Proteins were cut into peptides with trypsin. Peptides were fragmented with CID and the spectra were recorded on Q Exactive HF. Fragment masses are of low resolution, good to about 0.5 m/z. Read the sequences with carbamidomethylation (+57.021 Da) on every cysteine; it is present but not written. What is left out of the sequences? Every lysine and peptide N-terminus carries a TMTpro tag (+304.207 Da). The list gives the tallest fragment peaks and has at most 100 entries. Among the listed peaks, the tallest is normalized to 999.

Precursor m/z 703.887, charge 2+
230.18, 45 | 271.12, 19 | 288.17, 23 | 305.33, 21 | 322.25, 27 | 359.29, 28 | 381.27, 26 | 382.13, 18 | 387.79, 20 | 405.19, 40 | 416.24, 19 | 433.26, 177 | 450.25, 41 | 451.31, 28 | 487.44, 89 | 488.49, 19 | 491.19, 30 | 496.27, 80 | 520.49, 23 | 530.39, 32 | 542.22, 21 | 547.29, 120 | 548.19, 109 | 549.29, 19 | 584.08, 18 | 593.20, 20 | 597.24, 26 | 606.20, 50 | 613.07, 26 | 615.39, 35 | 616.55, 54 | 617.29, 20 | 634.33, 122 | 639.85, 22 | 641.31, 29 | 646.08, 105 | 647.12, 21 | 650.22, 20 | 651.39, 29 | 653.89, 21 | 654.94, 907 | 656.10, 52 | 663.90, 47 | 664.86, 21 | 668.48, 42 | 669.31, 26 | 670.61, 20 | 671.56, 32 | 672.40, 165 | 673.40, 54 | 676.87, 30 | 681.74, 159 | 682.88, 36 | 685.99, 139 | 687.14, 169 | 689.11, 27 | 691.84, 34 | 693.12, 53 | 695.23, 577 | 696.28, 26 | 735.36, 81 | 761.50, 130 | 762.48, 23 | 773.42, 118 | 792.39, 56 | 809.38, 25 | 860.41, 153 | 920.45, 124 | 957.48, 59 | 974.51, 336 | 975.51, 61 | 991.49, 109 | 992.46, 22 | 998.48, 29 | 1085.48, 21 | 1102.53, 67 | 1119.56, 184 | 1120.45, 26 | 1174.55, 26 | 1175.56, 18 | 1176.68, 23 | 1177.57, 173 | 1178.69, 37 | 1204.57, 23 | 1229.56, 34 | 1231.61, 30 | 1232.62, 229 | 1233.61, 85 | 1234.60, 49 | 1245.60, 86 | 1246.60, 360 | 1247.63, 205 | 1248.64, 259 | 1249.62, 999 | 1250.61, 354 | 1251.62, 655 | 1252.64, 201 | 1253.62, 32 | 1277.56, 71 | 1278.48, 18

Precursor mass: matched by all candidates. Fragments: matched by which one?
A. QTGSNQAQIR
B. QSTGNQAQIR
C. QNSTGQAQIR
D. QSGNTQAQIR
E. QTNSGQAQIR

C, namely QNSTGQAQIR. Per candidate, the matched b and y ions number 11 for A, 12 for B, 17 for C, 13 for D and 13 for E.

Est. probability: 0.99
Annotated peaks: y2-NH3 = 271.12 | y2 = 288.17 | a1 = 405.19 | y3 = 416.24 | b1 = 433.26 | y4 or y9²⁺ = 487.44 | b2-NH3 = 530.39 | b2 = 547.29 | y5 = 615.39 | b3-NH3 = 617.29 | b3 = 634.33 | y6 = 672.40 | y6 13C = 673.40 | precursor-H2O²⁺ = 695.23 | b4 = 735.36 | y7 = 773.42 | b5 = 792.39 | y8 = 860.41 | b6 = 920.45 | y9-NH3 = 957.48 | y9 = 974.51 | y9 13C = 975.51 | b7 = 991.49 | b7 13C = 992.46 | b8-NH3 = 1102.53 | b8 = 1119.56 | b8 13C = 1120.45 | b9 = 1232.62 | b9 13C = 1233.61